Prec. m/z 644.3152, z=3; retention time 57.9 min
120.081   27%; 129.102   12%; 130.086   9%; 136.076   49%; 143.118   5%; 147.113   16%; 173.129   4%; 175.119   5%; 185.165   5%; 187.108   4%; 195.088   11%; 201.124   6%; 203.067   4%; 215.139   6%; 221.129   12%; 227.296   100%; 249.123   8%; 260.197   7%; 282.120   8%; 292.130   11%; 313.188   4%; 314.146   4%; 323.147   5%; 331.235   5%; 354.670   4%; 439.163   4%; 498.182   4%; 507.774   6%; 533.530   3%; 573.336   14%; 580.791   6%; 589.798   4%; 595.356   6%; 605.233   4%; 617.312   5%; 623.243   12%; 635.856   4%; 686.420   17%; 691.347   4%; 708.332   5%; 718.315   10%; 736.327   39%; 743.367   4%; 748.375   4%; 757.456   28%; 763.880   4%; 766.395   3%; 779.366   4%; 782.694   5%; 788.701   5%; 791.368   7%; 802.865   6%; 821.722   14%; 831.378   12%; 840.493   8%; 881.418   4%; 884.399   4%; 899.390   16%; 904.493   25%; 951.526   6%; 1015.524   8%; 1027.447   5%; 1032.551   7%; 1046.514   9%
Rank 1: GHSPEDIYQM[+15.9949]ALNQALK
Assignment confidence: firm
Could also be: none
Mass error: -0.9 ppm
Explained intensity: 52%
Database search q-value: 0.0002
Source protein: L-amino-acid oxidase (IL4I1, Q96RQ9)
Taxon: Homo sapiens
Order not shown by the fragments: G1-H2, P4-D6, N13-Q14
Peak assignments:
m/z 136.076: Imm-Y
m/z 736.327: b7
m/z 757.456: y7
m/z 904.493: y8
m/z 686.420: y6
m/z 147.113: y1
m/z 899.390: b8
m/z 573.336: y5
m/z 129.102: y1-H2O
m/z 623.243: b6
m/z 292.130: int YQ
m/z 195.088: b2
m/z 718.315: b7-H2O
m/z 130.086: y1-NH3
m/z 282.120: b3
m/z 1015.524: y9-NH3
m/z 840.493: y8-CH4SO
m/z 260.197: y2
m/z 1032.551: y9
m/z 1027.447: b9
m/z 331.235: y3
m/z 708.332: a7
m/z 884.399: b16-NH3++
m/z 605.233: b6-H2O
m/z 314.146: int NQA
m/z 313.188: int QAL
m/z 589.798: y10-NH3++
m/z 439.163: int YQM[+15.9949]

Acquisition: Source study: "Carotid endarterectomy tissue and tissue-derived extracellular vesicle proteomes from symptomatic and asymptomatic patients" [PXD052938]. Taxonomy: Homo sapiens. Protein digestion was performed with trypsin. Measured on Orbitrap Exploris 480 (HCD).